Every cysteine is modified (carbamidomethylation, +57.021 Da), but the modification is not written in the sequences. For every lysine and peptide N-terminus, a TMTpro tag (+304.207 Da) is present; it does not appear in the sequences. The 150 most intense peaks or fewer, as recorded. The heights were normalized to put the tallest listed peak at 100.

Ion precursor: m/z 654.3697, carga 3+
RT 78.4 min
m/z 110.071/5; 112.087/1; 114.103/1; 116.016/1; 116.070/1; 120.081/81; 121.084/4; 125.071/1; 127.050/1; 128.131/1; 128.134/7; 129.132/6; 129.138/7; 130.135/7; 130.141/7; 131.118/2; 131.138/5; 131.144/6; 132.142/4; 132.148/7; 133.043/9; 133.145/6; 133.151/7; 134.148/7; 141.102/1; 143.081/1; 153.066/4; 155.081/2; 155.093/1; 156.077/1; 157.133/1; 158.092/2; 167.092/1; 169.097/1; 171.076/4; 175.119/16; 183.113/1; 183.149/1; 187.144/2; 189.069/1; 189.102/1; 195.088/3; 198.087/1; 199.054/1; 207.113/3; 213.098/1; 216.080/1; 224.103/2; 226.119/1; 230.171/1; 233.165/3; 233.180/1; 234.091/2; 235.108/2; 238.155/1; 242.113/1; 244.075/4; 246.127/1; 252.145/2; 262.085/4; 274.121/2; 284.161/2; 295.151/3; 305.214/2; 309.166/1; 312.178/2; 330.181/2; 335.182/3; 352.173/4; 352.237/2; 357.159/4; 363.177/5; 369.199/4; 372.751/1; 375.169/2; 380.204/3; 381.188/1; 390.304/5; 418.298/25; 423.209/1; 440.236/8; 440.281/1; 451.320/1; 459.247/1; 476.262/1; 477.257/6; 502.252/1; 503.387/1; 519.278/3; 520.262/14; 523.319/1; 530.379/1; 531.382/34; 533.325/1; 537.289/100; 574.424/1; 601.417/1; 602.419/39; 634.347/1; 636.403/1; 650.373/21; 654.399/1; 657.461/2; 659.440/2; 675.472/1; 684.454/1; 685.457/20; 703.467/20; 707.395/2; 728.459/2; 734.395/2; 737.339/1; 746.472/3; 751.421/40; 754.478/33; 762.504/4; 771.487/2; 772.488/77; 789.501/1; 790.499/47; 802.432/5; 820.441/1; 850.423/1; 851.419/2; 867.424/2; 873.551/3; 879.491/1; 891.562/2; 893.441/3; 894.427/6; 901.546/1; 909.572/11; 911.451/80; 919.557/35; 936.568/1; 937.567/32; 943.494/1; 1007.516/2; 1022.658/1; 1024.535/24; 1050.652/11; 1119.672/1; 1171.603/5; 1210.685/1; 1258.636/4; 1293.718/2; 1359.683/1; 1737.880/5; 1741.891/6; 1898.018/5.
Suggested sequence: ILATSFICTLPAGHR [0.99]
Molecular formula: C82[13C]7H146N22[15N]2O23S
Theoretical neutral mass: 1960.0889 Da
Precursor error: -0.8 ppm
Bonds covered: 14 of 14
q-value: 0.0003
Neutral mass: 1960.087 Da
Ion assignments:
* 110.071 = immonium H
* 112.087 = immonium R-NH3
* 120.081 = immonium F
* 121.084 = immonium F 13C
* 128.131 = reporter ion
* 128.134 = reporter ion
* 129.132 = reporter ion
* 129.138 = reporter ion
* 130.135 = reporter ion
* 130.141 = reporter ion
* 131.138 = reporter ion
* 131.144 = reporter ion
* 132.142 = reporter ion
* 132.148 = reporter ion
* 133.043 = immonium C(cam)
* 133.145 = reporter ion
* 133.151 = reporter ion
* 134.148 = reporter ion
* 141.102 = internal PA-CO
* 158.092 = y1-NH3
* 167.092 = internal GH-CO
* 169.097 = internal PA
* 175.119 = y1
* 195.088 = internal GH
* 207.113 = internal SF-CO
* 226.119 = internal PAG
* 234.091 = internal CT-CO
* 235.108 = internal SF
* 244.075 = internal CT-H2O
* 246.127 = internal IC-CO
* 262.085 = internal CT
* 274.121 = internal IC
* 295.151 = y2-NH3
* 305.214 = intact tag
* 312.178 = y2
* 352.173 = y3-NH3
* 357.159 = internal ICT-H2O
* 363.177 = internal PAGH
* 369.199 = y3
* 375.169 = internal ICT
* 390.304 = a1
* 418.298 = b1
* 423.209 = y4-NH3
* 440.236 = y4
* 503.387 = a2
* 520.262 = y5-NH3
* 531.382 = b2
* 537.289 = y5
* 574.424 = a3
* 602.419 = b3
* 650.373 = y6
* 675.472 = a4
* 685.457 = b4-H2O
* 703.467 = b4
* 734.395 = y7-NH3
* 751.421 = y7
* 762.504 = a5
* 772.488 = b5-H2O
* 790.499 = b5
* 893.441 = y8-H2O
* 894.427 = y8-NH3
* 909.572 = a6
* 911.451 = y8
* 919.557 = b6-H2O
* 937.567 = b6
* 1007.516 = y9-NH3
* 1022.658 = a7
* 1024.535 = y9
* 1050.652 = b7
* 1171.603 = y10
* 1210.685 = b8
* 1258.636 = y11
* 1293.718 = b9-H2O
* 1359.683 = y12

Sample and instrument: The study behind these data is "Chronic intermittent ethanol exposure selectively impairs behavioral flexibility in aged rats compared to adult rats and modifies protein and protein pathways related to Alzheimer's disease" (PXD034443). The origin of the sample is Rattus norvegicus. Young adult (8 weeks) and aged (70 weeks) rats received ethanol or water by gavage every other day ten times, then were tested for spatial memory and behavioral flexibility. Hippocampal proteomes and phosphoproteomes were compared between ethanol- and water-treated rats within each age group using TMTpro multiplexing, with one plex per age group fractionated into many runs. Experimental condition: material: hippocampus; time: aged (70 weeks old at start); tmt mix: ethanol gavage and water gavage rats; fraction: 2. The digesting enzyme was trypsin. MS instrument: Q Exactive HF.